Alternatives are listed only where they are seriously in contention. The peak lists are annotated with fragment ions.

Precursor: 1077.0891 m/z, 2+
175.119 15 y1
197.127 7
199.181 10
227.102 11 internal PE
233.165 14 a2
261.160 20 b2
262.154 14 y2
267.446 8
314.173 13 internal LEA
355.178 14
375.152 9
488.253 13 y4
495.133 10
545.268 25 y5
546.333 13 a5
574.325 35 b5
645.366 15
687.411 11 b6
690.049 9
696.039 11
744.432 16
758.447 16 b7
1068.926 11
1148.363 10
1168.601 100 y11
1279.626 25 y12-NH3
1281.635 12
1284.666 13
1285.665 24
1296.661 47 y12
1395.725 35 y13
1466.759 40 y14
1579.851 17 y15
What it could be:
1. FILEAIAVQPGDQLLGPESR (99%)
Modifications: none
Calculated mass: 2152.1528 Da
Error: +5.0 ppm
Backbone bonds with an ion: 10 of 19
Neutral mass: 2152.164 Da

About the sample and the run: The sample material stems from Mus musculus. Proteins were proteolysed with trypsin. How were the spectra acquired? On Q Exactive Plus, using HCD.